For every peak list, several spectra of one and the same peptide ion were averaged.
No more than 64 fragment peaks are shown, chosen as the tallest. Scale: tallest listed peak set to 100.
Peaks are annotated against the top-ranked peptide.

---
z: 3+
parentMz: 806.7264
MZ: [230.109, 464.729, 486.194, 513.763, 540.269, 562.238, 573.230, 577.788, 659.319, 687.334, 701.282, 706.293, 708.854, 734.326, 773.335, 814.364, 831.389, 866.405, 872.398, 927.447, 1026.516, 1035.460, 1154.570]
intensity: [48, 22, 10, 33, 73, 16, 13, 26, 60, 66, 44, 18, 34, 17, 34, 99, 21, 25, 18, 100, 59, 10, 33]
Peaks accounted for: 230.109 is y2 +PN | 540.269 is y6 | 687.334 is y7 +F | 486.194 is b4 | 573.230 is b5 +S | 701.282 is b6 +Q | 814.364 is b7 +I | 927.447 is b8 +I | 1026.516 is b9 +V | 1154.570 is b10 +Q
Top hit: PVC[+57.0215]ESQIIVQYVDEAFPAAAPN
Est. probability: 0.90
Mods: carbamidomethylation on C3
Molecular formula: C108H164N26O35S
Residues the ladder does not order: P1-E4, Y11-A15, P17-A20, P21-N22

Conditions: Organism of origin: Zea mays. Peptide fragmentation: CID.